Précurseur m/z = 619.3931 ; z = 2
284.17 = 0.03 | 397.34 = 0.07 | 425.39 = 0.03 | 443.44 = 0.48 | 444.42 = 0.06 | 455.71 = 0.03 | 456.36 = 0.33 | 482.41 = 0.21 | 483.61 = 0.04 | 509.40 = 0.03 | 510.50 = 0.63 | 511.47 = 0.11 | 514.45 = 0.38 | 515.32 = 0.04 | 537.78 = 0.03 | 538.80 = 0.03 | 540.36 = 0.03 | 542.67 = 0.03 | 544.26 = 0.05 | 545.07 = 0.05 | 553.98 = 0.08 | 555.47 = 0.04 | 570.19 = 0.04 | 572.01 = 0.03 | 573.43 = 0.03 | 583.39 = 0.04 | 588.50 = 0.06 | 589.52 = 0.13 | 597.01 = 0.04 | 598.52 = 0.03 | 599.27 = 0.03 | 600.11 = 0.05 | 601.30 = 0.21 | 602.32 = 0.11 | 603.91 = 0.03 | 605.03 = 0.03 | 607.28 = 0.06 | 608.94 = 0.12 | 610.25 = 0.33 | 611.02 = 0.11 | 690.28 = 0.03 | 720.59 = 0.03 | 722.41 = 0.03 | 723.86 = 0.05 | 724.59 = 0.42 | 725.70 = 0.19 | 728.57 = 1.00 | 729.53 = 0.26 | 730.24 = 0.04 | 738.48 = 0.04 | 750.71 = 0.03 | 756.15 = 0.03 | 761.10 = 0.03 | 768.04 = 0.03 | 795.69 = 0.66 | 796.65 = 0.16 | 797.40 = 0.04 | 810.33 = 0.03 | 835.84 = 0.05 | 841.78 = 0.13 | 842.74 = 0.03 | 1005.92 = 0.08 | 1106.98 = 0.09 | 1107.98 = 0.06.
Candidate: GILLLDVAPLTL (prob. 99%)
Modifications: none
Mass error: +1.9 ppm
Intensity explained: 69%
Backbone bonds with an ion: 6 of 11
Neutral mass: 1236.772 Da
Assigned peaks: b4 at 397.34, y4-H2O at 425.39, y4 at 443.44, y4 iso1 at 444.42, a5 at 482.41, b5 at 510.50, b5 iso1 at 511.47, y5 at 514.45, y5 iso1 at 515.32, precursor-H2O^2+ at 610.25, b7 at 724.59, b7 iso1 at 725.70, y7 at 728.57, y7 iso1 at 729.53, b8 at 795.69, b8 iso1 at 796.65, y8 at 841.78, y8 iso1 at 842.74, b10 at 1005.92, b11 at 1106.98, b11 iso1 at 1107.98

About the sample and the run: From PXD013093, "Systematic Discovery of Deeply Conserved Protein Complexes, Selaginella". The origin of the sample is Selaginella moellendorffii. Conditions of this sample: run type: fraction series; material: green tissue; extract: native protein extract, size exclusion chromatography; fraction: SEC fraction 23. Digestion protease: trypsin. The mass spectrometer used for acquisition was Orbitrap Fusion Lumos. Fragments were measured at unit resolution, so match them within 0.5 m/z.